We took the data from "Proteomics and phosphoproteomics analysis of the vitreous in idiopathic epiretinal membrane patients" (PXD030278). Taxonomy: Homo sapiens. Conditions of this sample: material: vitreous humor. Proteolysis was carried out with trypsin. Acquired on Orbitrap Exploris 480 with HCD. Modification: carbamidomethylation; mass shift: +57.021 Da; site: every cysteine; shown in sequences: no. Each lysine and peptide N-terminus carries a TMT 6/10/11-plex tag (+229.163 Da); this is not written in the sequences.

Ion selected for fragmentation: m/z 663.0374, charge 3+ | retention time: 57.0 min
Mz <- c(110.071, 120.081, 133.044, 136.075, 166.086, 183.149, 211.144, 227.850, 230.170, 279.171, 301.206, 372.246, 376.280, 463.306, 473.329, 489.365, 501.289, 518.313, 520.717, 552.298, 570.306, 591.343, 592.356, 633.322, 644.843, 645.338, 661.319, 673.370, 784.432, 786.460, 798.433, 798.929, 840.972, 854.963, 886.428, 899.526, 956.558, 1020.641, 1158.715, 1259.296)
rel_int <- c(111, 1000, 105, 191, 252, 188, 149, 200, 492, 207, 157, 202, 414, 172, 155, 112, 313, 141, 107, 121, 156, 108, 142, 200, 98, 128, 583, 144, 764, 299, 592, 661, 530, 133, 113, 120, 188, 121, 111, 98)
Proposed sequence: AAECPAGFVRPPLIIF
Probability: 0.99
Modifications: only the fixed ones
Formula: C91[13C]4H148N21[15N]O22S
Explained intensity: 53%
Bond coverage: 10 of 15
Protein: Autotaxin (ENPP2, Q13822)
Location: 154-169
Measured neutral mass: 1986.090 Da
Stretches of unproven order: P5-A6, F8-R10, P11-L13
Peak annotations: immonium F at 120.08 | immonium C(cam) at 133.04 | y1 at 166.09 | intact tag at 230.17 | y2 at 279.17 | b1 at 301.21 | b2 at 372.25 | b3 at 501.29 | a4 at 633.32 | b10(2+) at 644.84 | b10(2+) M+1 at 645.34 | b4 at 661.32 | b13(2+) at 798.43 | b13(2+) M+1 at 798.93 | b14(2+) at 854.96 | b7 at 886.43 | y10 at 1158.72